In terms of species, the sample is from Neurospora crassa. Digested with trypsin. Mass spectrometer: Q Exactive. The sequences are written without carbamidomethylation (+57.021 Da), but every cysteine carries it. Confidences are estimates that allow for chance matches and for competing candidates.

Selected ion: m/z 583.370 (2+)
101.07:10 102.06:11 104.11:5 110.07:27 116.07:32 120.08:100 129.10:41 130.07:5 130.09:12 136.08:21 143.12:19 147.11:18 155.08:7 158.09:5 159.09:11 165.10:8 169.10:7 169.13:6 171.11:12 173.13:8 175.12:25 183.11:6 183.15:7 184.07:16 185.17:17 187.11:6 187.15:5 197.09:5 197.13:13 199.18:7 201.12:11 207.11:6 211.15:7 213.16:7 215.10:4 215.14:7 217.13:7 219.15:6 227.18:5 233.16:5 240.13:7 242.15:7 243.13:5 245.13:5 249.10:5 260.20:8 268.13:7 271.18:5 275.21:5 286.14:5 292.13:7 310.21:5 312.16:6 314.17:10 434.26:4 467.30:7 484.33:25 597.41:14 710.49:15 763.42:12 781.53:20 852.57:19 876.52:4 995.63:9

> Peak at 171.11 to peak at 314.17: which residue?
Gap of 143.06 observed, consistent with residue mass 143.06 for glutamate (E) with methylation.

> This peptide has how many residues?
The peptide has 11 residues.

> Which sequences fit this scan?
AVE(me)AALLPVIR - 0.90

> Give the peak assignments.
{"y(4)+": 484.33, "y(1)+": 175.12, "y(7)+": 781.53, "a(2)+": 143.12, "y(8)+": 852.57, "y(6)+": 710.49, "y(5)+": 597.41, "b(2)+": 171.11, "b(3)+": 314.17, "y(9)+": 995.63, "y(4)-NH3+": 467.30, "internal E(me)AA-H2O": 268.13, "y(1)-NH3+": 158.09, "internal LPV": 310.21, "internal E(me)AA": 286.14, "y(2)-NH3+": 271.18}